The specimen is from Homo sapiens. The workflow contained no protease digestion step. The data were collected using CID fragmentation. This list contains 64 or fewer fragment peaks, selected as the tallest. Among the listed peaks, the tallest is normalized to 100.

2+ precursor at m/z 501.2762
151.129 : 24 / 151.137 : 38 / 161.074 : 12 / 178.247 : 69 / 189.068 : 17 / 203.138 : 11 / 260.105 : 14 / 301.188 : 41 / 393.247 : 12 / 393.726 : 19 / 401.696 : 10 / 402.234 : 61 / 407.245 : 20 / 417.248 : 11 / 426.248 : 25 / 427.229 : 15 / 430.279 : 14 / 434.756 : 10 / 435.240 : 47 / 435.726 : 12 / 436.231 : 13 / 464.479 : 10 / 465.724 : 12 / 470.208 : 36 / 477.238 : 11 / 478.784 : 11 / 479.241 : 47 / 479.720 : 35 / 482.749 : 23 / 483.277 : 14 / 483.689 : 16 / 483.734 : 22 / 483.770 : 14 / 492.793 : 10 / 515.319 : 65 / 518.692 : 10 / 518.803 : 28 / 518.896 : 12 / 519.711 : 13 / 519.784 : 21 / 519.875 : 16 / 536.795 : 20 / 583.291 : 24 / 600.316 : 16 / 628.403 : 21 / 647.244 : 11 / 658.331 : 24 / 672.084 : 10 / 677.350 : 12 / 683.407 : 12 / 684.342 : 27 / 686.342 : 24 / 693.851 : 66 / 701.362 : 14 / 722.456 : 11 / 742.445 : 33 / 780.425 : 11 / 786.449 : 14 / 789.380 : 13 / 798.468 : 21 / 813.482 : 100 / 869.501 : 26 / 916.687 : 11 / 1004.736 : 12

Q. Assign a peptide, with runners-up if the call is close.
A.
- GMANLLTGPK, confident

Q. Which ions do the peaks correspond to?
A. {"301.188": "y_3", "402.234": "y_4", "515.319": "y_5", "628.403": "y_6", "742.445": "y_7", "813.482": "y_8", "407.245": "y_8^2", "189.068": "b_2", "260.105": "b_3", "600.316": "b_6", "701.362": "b_7", "470.208": "b_5-NH3", "583.291": "b_6-NH3", "684.342": "b_7-NH3", "161.074": "a_2"}

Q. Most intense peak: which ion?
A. For m/z 813.482, the assignment is y_8: the last 8 residues (ANLLTGPK), charge 1+.

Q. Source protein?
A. Synaptic vesicle membrane protein VAT-1 homolog (VAT1, Q99536), residues 286 to 295.

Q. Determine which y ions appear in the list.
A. y3, y4, y5, y6, y7 and y8.